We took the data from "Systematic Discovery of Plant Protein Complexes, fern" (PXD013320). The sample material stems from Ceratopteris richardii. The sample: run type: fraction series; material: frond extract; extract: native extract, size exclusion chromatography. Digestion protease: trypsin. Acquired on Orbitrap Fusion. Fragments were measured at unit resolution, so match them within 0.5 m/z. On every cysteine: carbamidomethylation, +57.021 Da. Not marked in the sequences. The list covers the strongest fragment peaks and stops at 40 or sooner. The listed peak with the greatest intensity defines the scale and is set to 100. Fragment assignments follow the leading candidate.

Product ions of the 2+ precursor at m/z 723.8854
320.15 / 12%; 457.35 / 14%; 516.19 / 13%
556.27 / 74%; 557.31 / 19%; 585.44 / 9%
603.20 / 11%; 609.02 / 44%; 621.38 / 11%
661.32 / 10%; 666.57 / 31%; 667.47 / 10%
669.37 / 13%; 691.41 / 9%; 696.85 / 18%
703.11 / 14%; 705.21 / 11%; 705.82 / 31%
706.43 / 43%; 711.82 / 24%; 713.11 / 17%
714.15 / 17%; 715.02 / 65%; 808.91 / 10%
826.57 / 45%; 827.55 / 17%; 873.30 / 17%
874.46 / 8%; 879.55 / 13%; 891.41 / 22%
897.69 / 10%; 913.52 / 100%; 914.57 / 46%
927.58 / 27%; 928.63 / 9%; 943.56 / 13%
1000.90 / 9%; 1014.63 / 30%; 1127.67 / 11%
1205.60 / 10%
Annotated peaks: 826.57 y8; 927.58 y9 +T; 1014.63 y10 +S; 1127.67 y11 +I; 666.57 y13(2+) +GM[Oxidation]; 320.15 b3 +DGM[Oxidation]; 621.38 b6 +IST; 603.20 b6-H2O; 715.02 prec-H2O(2+); 827.55 y8+i; 928.63 y9+i
Top candidate: DGM[Oxidation]ISTPAVSAIIR (fairly confident, 90%)
Elemental formula: C61H107N17O21S; Calculated monoisotopic mass: 1445.7548 Da; Cleavages seen: 5 of 13; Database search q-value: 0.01; From protein: phosphoglucomutase (alpha-D-glucose-1,6-bisphosphate-dependent) (KP509_23G070000, A0A8T2S3I0); Position in protein: 166-179; Stretches of unproven order: G2-M3, P7-R14